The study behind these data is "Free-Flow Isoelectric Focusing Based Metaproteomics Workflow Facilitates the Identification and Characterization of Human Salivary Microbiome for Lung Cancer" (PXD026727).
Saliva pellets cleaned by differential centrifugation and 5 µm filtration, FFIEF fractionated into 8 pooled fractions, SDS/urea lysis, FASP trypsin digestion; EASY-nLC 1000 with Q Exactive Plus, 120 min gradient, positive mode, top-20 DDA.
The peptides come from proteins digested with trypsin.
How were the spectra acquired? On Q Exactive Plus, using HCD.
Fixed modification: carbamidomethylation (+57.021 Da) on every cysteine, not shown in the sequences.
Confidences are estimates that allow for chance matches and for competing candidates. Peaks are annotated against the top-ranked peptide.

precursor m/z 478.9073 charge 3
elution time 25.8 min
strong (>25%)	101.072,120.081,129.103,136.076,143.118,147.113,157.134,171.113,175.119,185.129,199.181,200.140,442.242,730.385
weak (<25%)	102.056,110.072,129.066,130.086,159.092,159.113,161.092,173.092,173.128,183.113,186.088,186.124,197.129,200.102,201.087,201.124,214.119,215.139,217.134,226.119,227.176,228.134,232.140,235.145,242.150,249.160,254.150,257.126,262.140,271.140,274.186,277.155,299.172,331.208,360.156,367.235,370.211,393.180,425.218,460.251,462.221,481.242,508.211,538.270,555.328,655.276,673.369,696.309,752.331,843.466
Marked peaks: y1 at 147.113, y2 at 262.140, y3 at 393.180, y4 at 508.211, y5 at 655.276, y6 at 752.331, b2 at 186.124, b5 at 442.242, b6 at 555.328, y1-H2O at 129.103, y1-NH3 at 130.086, b3-H2O++ at 120.081, b5-NH3 at 425.218, imm Q at 101.072
Candidate sequences:
- KGAQGLQPFDMDK (near certain)
Modified residues: none; Precursor error: +1.9 ppm; Share of listed intensity explained: 27%; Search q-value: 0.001